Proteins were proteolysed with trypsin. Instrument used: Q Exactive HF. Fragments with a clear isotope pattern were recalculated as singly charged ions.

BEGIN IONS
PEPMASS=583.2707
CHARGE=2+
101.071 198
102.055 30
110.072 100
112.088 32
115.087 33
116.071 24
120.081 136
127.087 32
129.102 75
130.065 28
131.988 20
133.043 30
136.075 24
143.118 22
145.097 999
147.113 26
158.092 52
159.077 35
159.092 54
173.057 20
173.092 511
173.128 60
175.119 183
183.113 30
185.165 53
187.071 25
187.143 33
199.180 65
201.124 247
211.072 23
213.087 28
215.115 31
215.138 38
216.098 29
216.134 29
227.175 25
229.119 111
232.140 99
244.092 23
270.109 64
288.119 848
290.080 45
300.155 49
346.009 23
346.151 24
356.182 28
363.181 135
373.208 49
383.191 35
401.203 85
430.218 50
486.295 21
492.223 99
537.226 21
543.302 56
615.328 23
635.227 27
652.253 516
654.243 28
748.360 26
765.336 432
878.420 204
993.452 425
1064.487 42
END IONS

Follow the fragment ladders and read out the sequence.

The neutral mass calculated from the precursor m/z 583.2707 and charge 2+ is 1164.527 Da.

In the y series, reading runs from the C-terminus and begins at water plus a proton (19.018):
y1 175.119: +156.101 = R
y2 232.140: +57.021 = G
y3 363.181: +131.041 = M
y4 492.223: +129.042 = E
y5 652.253: +160.030 = C(+57.02)
y6 765.336: +113.083 = L/I
y7 878.420: +113.084 = L/I
y8 993.452: +115.032 = D
y9 1064.487: +71.035 = A
Step from the last y ion to MH+: 101.05 = T

b ladder from the N-terminus, baseline proton = 1.007:
b2 173.092: +172.085 = a gap that may be A + T (this step gives no order)
b3 288.119: +115.027 = D
b4 401.203: +113.084 = L/I

The match is TADLLC[+57.0215]EMGR (calculated mass 1164.527 Da). Caveat: nothing in these steps tells L from I.

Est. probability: 0.99
Peak annotations: 175.12 is y1, 232.14 is y2, 363.18 is y3, 492.22 is y4, 652.25 is y5, 765.34 is y6, 878.42 is y7, 993.45 is y8, 1064.49 is y9, 173.09 is b2, 288.12 is b3, 401.20 is b4, 158.09 is y1-NH3, 215.12 is y2-NH3, 346.15 is y3-NH3, 635.23 is y5-NH3, 270.11 is b3-H2O, 383.19 is b4-H2O, 145.10 is a2, 373.21 is a4, 159.08 is int(AD-CO), 187.07 is int(AD), 199.18 is int(LL-CO), 201.12 is int(DL-CO), 227.18 is int(LL), 229.12 is int(DL), 290.08 is int(C[+57.0215]E), 300.16 is int(ADL), 102.06 is imm E, 112.09 is imm R-NH3, 133.04 is imm C(cam)